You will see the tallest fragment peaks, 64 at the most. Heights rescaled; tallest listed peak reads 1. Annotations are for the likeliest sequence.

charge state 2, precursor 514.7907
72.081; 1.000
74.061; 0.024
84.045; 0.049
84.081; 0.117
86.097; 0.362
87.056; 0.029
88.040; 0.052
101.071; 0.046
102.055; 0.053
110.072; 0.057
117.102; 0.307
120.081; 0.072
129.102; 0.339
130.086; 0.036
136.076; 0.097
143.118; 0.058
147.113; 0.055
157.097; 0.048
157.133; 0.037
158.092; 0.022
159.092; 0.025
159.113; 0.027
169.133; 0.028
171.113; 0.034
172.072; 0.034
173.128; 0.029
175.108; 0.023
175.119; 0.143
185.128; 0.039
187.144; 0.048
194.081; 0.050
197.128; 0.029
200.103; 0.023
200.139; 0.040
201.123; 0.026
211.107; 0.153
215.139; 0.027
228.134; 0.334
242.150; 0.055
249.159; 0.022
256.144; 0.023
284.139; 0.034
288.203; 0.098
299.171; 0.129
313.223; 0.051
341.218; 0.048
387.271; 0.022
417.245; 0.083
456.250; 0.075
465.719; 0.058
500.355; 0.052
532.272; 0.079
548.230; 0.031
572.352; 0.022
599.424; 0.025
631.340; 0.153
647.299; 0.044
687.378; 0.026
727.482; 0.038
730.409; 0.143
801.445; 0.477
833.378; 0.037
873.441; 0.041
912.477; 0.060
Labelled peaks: y_1 +R = 175.119, y_2 +L = 288.203, y_3 +E = 417.245, y_4 +D = 532.272, y_5 +V = 631.340, y_6 +V = 730.409, y_7 +A = 801.445, b_2 +VQ = 228.134, b_3 +A = 299.171, y_1-NH3 = 158.092, y_8-NH3 = 912.477, y_8-H2O++ = 456.250, b_2-NH3 = 211.107, a_2 = 200.139, internal AV-CO = 143.118, internal AV = 171.113, internal QA = 200.103, imm. V = 72.081, imm. E-H2O = 84.045, imm. L/I = 86.097, imm. D = 88.040, imm. Q = 101.071, imm. E = 102.055
Likeliest peptide: VQAVVDELR
Match probability: 0.99
Elemental formula: C44H77N13O15
Calculated mass: 1027.5662 Da
Cleavages seen: 7 of 8
Neutral mass: 1027.567 Da

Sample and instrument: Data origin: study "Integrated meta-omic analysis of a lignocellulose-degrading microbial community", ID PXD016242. Experimental condition: organism: SEM1b microbial consortium (Ruminiclostridium thermocellum, Coprothermobacter proteolyticus, Methanothermobacter thermautotrophicus and others); material: cells from culture; medium: spruce cellulose medium; time: 23 h. Digestion of the proteins employed trypsin. MS/MS on Q Exactive, fragmentation by HCD.